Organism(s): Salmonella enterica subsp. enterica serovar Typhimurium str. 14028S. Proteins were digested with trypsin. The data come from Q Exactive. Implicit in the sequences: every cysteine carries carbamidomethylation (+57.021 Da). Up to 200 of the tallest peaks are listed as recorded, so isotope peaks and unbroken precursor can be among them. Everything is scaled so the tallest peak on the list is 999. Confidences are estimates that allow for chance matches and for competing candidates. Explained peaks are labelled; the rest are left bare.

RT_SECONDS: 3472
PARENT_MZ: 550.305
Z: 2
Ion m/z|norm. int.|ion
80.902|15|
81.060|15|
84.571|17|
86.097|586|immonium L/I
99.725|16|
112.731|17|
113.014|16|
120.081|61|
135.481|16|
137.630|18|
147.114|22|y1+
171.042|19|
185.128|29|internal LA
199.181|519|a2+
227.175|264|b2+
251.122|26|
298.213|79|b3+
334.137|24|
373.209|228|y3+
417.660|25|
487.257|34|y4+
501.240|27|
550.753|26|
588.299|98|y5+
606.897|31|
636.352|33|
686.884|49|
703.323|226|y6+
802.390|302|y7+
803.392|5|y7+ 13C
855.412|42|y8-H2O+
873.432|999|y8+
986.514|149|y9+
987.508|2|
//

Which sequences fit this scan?
  ILAVDTNPEK: firm, 99%

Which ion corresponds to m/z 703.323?
The peak at m/z 703.323 belongs to y6+, i.e. the last 6 residues (DTNPEK), charge 1+.

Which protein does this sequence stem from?
S-(hydroxymethyl)glutathione dehydrogenase (STM14_1968, A0A0F6B1Q3, Salmonella typhimurium), residues 214 to 223 (shared; other genes: 20).

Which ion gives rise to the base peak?
m/z 873.432 is identified as y8+, representing the last 8 residues (AVDTNPEK), charge 1+.

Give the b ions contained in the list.
b2 and b3.